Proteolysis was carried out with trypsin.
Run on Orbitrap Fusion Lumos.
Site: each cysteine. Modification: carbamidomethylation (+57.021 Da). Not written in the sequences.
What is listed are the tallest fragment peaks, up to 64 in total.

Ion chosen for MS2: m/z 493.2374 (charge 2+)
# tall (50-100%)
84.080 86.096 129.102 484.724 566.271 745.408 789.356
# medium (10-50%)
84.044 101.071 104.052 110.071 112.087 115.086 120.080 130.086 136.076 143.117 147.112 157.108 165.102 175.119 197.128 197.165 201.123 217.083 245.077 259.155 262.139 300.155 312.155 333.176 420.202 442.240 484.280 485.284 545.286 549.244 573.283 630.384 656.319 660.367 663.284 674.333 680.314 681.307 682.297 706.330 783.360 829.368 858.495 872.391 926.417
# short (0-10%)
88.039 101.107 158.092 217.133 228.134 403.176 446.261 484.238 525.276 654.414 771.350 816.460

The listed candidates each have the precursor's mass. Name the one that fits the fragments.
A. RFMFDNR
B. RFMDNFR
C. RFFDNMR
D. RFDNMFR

Answer C: RFFDNMR.

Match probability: 0.99
Ion assignments:
imm. D: 88.039
imm. M: 104.052
imm. R-NH3: 112.087
imm. F: 120.080
y1-H2O: 157.108
y1-NH3: 158.092
y1: 175.119
y3-NH3: 403.176
y3: 420.202
p-NH3(2+): 484.724
b4-NH3: 549.244
b4: 566.271
b5-NH3: 663.284
b5: 680.314
y5: 682.297
y6: 829.368